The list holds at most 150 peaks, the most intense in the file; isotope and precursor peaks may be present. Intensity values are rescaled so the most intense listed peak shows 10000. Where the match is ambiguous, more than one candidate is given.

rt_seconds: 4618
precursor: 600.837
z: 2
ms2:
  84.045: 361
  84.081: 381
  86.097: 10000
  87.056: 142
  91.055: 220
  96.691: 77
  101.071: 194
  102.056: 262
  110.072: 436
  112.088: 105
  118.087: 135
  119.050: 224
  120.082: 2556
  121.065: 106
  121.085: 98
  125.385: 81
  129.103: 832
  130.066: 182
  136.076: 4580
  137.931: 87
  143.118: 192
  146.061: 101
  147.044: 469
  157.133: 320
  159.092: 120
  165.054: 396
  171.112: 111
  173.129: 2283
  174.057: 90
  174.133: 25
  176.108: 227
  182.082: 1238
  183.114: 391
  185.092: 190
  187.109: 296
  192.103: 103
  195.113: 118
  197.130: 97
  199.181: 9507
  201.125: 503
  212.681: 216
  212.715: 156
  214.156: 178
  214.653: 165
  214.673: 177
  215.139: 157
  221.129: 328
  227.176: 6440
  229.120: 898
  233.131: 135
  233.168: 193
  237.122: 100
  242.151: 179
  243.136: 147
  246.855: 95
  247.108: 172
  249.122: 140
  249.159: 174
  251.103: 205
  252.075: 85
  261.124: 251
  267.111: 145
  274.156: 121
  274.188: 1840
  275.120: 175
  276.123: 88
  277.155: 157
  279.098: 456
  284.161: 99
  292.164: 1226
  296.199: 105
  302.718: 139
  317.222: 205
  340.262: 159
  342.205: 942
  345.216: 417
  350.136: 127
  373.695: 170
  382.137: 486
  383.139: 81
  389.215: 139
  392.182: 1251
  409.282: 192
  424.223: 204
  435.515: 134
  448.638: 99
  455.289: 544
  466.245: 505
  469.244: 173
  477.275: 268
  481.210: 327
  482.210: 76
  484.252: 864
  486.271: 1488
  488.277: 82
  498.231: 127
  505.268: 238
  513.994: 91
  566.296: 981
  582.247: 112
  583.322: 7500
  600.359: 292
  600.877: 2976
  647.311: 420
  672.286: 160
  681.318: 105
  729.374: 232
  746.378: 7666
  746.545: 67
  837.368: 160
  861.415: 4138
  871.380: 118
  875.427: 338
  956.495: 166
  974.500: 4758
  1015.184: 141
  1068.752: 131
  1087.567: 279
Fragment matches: 118.087: y1, 274.188: y2, 389.215: y3, 486.271: y4, 583.322: y5, 292.164: y5++, 746.378: y6, 373.695: y6++, 861.415: y7, 974.500: y8, 1087.567: y9, 227.176: b2, 340.262: b3, 455.289: b4, 469.244: y4-NH3, 566.296: y5-NH3, 956.495: y8-H2O, 199.181: a2, 195.113: int PP, 201.125: int LD-CO, 229.120: int LD, 233.131: int YP-CO, 251.103: int DY-CO, 261.124: int YP, 279.098: int DY, 342.205: int LLD, 392.182: int LDY, 466.245: int PPDR, 505.268: int LLDY, 86.097: immonium L/I, 112.088: immonium R-NH3, 136.076: immonium Y
Leading candidate: LLLDYPPDRV
Certainty: very strong, 99%
Runners-up: none close
Molecular formula: C56H89N13O16
Theoretical neutral mass: 1199.6550 Da
Matched intensity: 72%
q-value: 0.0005
Protein match: Multifunctional procollagen lysine hydroxylase and glycosyltransferase LH3 (PLOD3, O60568)
Protein positions: 319-328
Observed mass: 1199.659 Da
Order not fixed by the main ion series: none

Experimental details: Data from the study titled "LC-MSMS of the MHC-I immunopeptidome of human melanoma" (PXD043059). The sample under study is from Homo sapiens. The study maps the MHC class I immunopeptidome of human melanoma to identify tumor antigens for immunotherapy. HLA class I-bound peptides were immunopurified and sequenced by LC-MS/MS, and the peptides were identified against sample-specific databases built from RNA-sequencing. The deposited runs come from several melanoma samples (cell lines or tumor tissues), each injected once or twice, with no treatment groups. Sample details: extract: MHC class I immunoprecipitated peptides. Data were acquired on peptides that had not been treated with a protease. What were the spectra measured on? orbitrap.